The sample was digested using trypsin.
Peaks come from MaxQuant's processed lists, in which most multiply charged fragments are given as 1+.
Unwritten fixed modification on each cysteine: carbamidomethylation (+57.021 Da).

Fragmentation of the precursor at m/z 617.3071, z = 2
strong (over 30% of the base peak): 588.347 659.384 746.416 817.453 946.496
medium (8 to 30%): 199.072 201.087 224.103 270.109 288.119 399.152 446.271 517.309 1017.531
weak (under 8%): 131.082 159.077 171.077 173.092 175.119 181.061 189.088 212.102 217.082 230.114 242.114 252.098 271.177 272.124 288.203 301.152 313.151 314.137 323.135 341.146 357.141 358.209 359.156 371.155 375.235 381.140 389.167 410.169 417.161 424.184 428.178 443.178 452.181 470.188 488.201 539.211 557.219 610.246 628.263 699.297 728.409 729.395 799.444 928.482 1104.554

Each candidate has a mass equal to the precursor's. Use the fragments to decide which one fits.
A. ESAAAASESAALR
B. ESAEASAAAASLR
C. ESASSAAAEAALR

Best fit: B

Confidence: 0.99
Fragment annotation: 175.119 y1 | 288.203 y2 | 375.235 y3 | 446.271 y4 | 517.309 y5 | 588.347 y6 | 659.384 y7 | 746.416 y8 | 817.453 y9 | 946.496 y10 | 1017.531 y11 | 217.082 b2 | 288.119 b3 | 417.161 b4 | 488.201 b5 | 271.177 y2-NH3 | 358.209 y3-NH3 | 728.409 y8-H2O | 729.395 y8-NH3 | 799.444 y9-H2O | 928.482 y10-H2O | 199.072 b2-H2O | 270.109 b3-H2O | 399.152 b4-H2O | 470.188 b5-H2O | 557.219 b6-H2O | 628.263 b7-H2O | 699.297 b8-H2O | 189.088 a2 | 389.167 a4 | 131.082 SA-CO internal | 159.077 SA internal | 173.092 AE-CO internal | 201.087 AE internal | 212.102 ASA-H2O internal | 230.114 ASA internal | 272.124 AEA internal | 301.152 ASAA internal | 359.156 SAEA internal